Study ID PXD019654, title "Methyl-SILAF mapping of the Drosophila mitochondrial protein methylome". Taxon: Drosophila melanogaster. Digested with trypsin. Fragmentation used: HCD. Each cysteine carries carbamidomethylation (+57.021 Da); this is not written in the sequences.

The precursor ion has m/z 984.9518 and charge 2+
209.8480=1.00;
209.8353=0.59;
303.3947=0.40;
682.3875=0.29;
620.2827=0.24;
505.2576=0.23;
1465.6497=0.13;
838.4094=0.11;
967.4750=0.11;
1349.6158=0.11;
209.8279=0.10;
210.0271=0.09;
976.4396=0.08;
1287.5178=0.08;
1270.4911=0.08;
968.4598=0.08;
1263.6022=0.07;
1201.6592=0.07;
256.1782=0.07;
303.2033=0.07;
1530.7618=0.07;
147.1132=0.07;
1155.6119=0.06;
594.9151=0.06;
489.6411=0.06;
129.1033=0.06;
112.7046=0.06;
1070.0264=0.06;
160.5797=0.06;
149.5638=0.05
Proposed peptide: RVPTIDQCYTDDAVCR [high]
Chemical formula: C80H129N25O29S2
Calculated monoisotopic mass: 1967.8829 Da
Precursor error: +3.1 ppm
Share of listed intensity explained: 26%
Cleavages seen: 4 of 15
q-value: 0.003
Assignments:
y4 505.2576
y5 620.2827
y10 1287.5178
b2 256.1782
b6 682.3875
b11 1349.6158
y10-NH3 1270.4911
p-NH3 2+ 976.4396